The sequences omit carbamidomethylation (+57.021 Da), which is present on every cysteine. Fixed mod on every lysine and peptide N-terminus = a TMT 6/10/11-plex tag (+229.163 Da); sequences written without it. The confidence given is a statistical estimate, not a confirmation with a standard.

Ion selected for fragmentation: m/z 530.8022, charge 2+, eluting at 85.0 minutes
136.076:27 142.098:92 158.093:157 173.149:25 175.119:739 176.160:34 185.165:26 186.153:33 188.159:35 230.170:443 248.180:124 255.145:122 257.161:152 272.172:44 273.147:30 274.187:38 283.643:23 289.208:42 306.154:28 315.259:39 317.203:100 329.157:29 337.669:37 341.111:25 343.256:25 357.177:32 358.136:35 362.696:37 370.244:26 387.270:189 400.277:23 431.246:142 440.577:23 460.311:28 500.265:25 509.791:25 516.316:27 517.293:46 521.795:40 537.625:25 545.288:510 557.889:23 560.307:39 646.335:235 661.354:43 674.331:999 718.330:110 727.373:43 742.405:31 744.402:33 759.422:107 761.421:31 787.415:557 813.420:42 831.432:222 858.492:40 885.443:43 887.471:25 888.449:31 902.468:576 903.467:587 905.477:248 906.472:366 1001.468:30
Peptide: SNNELVR [very strong]
Modifications: only the fixed ones
Formula: C41[13C]4H78N13[15N]O15
Calculated mass: 1059.5876 Da
Explained intensity: 57%
Cleavages seen: 6 of 6
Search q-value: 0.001
Species: Homo sapiens
Termini: one end was not made by the enzyme
Residues whose order the peaks leave open: none
Fragment matches: 674.331 is b4, 175.119 is y1, 787.415 is b5, 545.288 is b3, 230.170 is whole tag, 646.335 is a4, 387.270 is y3, 158.093 is y1-17, 257.161 is y2-17, 431.246 is b2, 759.422 is a5, 317.203 is b1, 517.293 is a3, 727.373 is y6-17, 289.208 is a1, 521.795 is parent-18^2, 274.187 is y2, 358.136 is internal NNE, 744.402 is y6, 357.177 is internal NEL, 516.316 is y4, 370.244 is y3-17

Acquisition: Species sampled: Homo sapiens. Conditions of this sample: material: lung tissue; clinical group: never-smoker lung adenocarcinoma without EGFR or ALK alteration; extract: tryptic peptides, high-pH reversed-phase fraction, global proteome; fraction: 20. Digestion enzyme: trypsin. Data were collected with HCD fragmentation on Q Exactive.